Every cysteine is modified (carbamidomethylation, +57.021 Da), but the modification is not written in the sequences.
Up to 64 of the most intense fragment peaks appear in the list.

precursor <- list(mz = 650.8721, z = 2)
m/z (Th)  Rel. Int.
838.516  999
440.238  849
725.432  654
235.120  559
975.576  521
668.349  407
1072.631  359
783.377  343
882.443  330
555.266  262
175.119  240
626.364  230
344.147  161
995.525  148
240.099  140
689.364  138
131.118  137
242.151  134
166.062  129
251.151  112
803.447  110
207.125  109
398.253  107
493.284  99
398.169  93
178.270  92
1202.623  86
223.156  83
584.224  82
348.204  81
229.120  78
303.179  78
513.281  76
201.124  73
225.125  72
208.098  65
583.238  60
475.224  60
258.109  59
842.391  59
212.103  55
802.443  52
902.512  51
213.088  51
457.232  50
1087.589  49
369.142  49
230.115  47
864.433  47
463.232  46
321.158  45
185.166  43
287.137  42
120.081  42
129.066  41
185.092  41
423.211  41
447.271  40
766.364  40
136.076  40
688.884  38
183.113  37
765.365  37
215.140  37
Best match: LDPHLVLD[-18.0106]QLR (moderate)
Neutral mass: 1299.730 Da
Labelled peaks: [(175.12, "y1"), (201.12, "a2"), (229.12, "b2"), (348.20, "PHL internal"), (398.25, "y3-H2O"), (447.27, "PHLV internal"), (463.23, "b4"), (513.28, "y4"), (626.36, "y5"), (725.43, "y6"), (838.52, "y7"), (975.58, "y8"), (1072.63, "y9")]

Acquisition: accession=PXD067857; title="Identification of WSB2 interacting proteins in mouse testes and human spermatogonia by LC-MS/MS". Organisms in this study: Homo sapiens and Mus musculus. Recorded for this sample: material: testis lysate; treatment: anti-WSB2 pull-down. Proteins were cut into peptides with trypsin. The peptides were measured on Orbitrap Fusion Lumos. Where isotope peaks gave a fragment's charge, it was converted to its singly charged m/z.